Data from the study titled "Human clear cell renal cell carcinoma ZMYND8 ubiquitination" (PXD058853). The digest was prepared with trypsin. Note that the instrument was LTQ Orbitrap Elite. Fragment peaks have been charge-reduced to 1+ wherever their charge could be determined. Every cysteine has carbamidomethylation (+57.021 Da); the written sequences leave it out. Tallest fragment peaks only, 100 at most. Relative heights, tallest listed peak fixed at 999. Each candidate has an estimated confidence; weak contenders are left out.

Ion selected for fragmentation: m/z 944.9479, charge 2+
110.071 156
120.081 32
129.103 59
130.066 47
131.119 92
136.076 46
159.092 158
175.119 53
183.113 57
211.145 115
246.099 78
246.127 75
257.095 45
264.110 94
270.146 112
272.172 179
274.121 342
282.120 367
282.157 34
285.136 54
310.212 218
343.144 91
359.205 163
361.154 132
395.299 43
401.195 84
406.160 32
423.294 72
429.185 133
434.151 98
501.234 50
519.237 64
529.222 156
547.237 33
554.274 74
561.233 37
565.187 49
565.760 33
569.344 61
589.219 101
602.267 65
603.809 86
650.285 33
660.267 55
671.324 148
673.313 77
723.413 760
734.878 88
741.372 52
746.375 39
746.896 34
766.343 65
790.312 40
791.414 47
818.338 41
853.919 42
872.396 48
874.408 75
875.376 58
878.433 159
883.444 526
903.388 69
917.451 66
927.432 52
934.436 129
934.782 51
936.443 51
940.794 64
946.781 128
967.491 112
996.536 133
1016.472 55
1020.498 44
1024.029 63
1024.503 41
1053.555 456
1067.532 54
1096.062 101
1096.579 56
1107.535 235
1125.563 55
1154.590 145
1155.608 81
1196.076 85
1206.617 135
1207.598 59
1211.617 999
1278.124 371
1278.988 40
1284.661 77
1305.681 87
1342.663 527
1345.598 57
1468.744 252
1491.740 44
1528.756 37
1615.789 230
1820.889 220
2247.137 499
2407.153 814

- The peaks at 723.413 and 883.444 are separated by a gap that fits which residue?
  The separation is 160.031, consistent with cysteine (C) with carbamidomethylation at residue mass 160.031.

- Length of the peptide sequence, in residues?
  17 residues in total.

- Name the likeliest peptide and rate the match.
    ICSWMGTGLCPGPLSPR - 99%

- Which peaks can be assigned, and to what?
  [(175.119, "y1"), (272.172, "y2"), (359.205, "y3"), (569.344, "y5"), (723.413, "y7"), (883.444, "y8"), (996.536, "y9"), (1053.555, "y10"), (1154.590, "y11"), (1211.617, "y12"), (1342.663, "y13"), (1528.756, "y14"), (1615.789, "y15"), (274.121, "b2"), (361.154, "b3"), (547.237, "b4"), (343.144, "b3-H2O"), (529.222, "b4-H2O"), (660.267, "b5-H2O"), (818.338, "b7-H2O"), (246.127, "a2"), (519.237, "a4"), (936.443, "precursor-NH3++"), (211.145, "internal PL"), (434.151, "internal CSW"), (565.187, "internal CSWM"), (159.092, "immonium W")]

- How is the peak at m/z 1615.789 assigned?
  m/z 1615.789 = y15; the last 15 residues (SWMGTGLCPGPLSPR), charge 1+.

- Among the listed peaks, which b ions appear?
  b2, b3 and b4.

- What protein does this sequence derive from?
  ATPase family AAA domain-containing protein 3B (ATAD3B, Q5T9A4), residues 615 to 631.

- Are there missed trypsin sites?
  Count: 0.